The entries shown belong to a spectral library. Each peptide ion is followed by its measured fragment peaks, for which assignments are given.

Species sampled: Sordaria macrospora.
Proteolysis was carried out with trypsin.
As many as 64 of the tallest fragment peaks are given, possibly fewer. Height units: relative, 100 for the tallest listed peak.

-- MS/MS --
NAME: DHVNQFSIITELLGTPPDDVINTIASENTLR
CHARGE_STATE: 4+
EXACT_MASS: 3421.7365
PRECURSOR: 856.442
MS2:
253.093/3% "b2"
271.176/2% "y2-NH3"
288.203/2% "y2"
310.141/2% "int. PPD"
326.170/5% "int. ITE-H2O"
344.180/4% "int. ITE"
405.681/2% "b7-H2O²⁺"
425.165/17% "int. PPDD"
462.219/2% "b8-H2O²⁺"
503.290/5% "y4"
524.234/11% "int. PPDDV"
528.273/3%
594.259/4% "b5"
625.291/4%
632.341/3% "y5"
634.306/3% "b11-NH3²⁺"
637.315/10% "int. PPDDVI"
719.368/41% "y6"
741.328/8% "b6"
751.372/4%
755.357/3%
773.389/3% "y7-NH3"
777.375/4%
790.404/100% "y7"
810.356/4% "b7-H2O"
828.354/7% "b7"
834.391/4%
868.948/3% "y16-H2O²⁺"
871.404/3%
878.448/2%
903.488/21% "y8"
904.478/4%
923.430/16% "b8-H2O"
941.450/23% "b8"
942.440/10%
1004.524/8% "y9"
1054.525/38% "b9"
1087.559/10% "b20-H2O²⁺"
1105.530/3%
1118.583/22% "y10"
1119.558/13%
1137.559/26% "b10-H2O"
1155.546/3%
1231.657/11% "y11"
1266.301/3%
1266.614/26% "b11-H2O"
1267.600/5% "b11-NH3"
1284.614/24% "b11"
1397.692/10% "b12"
1510.756/5%
1657.800/6%
1737.858/17% "y16-NH3"
1754.885/95% "y16"
Chance of being right: 99%

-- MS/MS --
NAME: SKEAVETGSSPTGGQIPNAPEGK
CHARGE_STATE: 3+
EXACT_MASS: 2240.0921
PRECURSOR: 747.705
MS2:
171.113/3% "int. AV"
197.576/2%
199.107/3% "b2-NH3"
204.134/6% "y2"
212.102/3% "int. PN"
216.135/4% "b2"
243.108/2% "int. GGQ"
283.138/4% "int. PNA"
330.176/2%
345.175/1% "b3"
371.167/2%
412.220/2% "y4-H2O"
430.229/27% "y4"
441.208/6% "int. PTGGQ"
501.266/7% "y5"
509.234/3% "int. PNAPE"
515.282/7% "b5"
528.242/1%
554.292/2% "int. PTGGQI"
615.308/6% "y6"
626.298/1%
644.316/4% "b6"
694.348/1% "y7-H2O"
695.331/3% "y7-NH3"
712.362/100% "y7"
745.363/2% "b7"
773.346/2%
825.445/9% "y8"
871.408/1% "b9-H2O"
889.414/2% "b9"
890.432/1%
958.442/6% "b10-H2O"
976.461/7% "b10"
1010.511/2% "y10"
1011.531/1%
1067.553/5% "y11"
1168.594/1% "y12"
1169.584/3%
1174.545/2% "b12"
1265.642/3% "y13"
1288.589/1% "b14"
1416.647/3% "b15"
1417.663/7%
1529.751/1% "b16"
1530.717/4%
Chance of being right: 99%

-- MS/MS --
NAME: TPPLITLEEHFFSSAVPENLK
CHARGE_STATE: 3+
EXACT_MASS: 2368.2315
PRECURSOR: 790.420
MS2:
171.100/30%
172.115/8%
183.149/15%
187.144/21%
199.108/30% "b2"
211.144/18%
215.139/29%
227.102/6%
260.199/4% "y2"
296.159/7% "b3"
301.814/25%
314.205/16%
324.227/3% "int. PLI"
341.144/21% "int. PEN"
359.154/3%
374.239/9% "y3"
409.242/4% "b4"
425.277/3% "int. PLIT"
454.230/6% "int. PENL"
516.286/6%
528.294/8%
583.308/10% "y5-NH3"
600.335/98% "y5"
611.322/5% "y11-NH3²⁺"
631.315/100%
643.314/3%
699.403/4% "y6"
744.399/31%
757.400/6%
770.428/7% "y7"
776.380/3%
857.480/28% "y8"
871.456/5%
893.494/5%
919.502/4%
925.457/7%
933.490/13%
944.496/16% "y9"
981.513/3%
984.538/3%
986.525/14%
987.498/3%
1038.546/5%
1055.558/3%
1057.547/10%
1081.576/8%
1086.563/12%
1087.072/27%
1091.569/18% "y10"
1093.557/8%
1114.585/17%
1129.639/3%
1215.615/11%
1238.629/6% "y11"
1239.652/13%
1240.619/6%
1316.662/11%
1361.665/4%
1363.681/4%
1376.687/9%
1473.728/7%
1505.717/4%
1571.790/4%
1572.804/37%
Chance of being right: 99%

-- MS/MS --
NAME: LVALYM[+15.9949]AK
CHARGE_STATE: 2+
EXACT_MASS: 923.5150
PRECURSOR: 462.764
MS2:
70.066/6%
72.081/35% "imm V"
84.045/2%
84.081/6% "imm K-NH3"
86.097/82% "imm L/I"
88.040/1%
101.071/6%
102.055/1%
110.072/2%
120.081/7%
129.066/3%
129.103/8% "y1-H2O"
130.086/3% "y1-NH3"
136.076/8% "imm Y"
143.118/2% "int. VA-CO"
147.113/7% "y1"
157.134/5% "int. AL-CO"
159.092/1%
171.113/3% "int. VA"
175.119/2%
185.129/3% "int. AL"
185.165/100% "a2"
213.160/33% "b2"
215.139/2%
218.150/5% "y2"
219.079/1% "int. M[+15.9949]A"
230.082/2%
244.166/1%
284.197/8% "b3"
301.187/7% "y3-CH4SO"
301.801/2%
311.106/3% "int. YM[+15.9949]"
339.204/1%
348.192/7% "int. ALY"
365.185/10% "y3"
382.143/3% "int. YM[+15.9949]A"
393.248/3%
424.191/1% "int. LYM[+15.9949]"
431.227/2%
452.184/1%
474.286/1%
495.228/5% "int. ALYM[+15.9949]"
502.266/2%
528.247/17% "y4"
534.295/2%
538.271/2%
566.262/2%
577.334/7% "y5-CH4SO"
641.334/8% "y5"
648.373/44% "y6-CH4SO"
712.370/39% "y6"
747.437/3% "y7-CH4SO"
811.428/3% "y7"
Chance of being right: 99%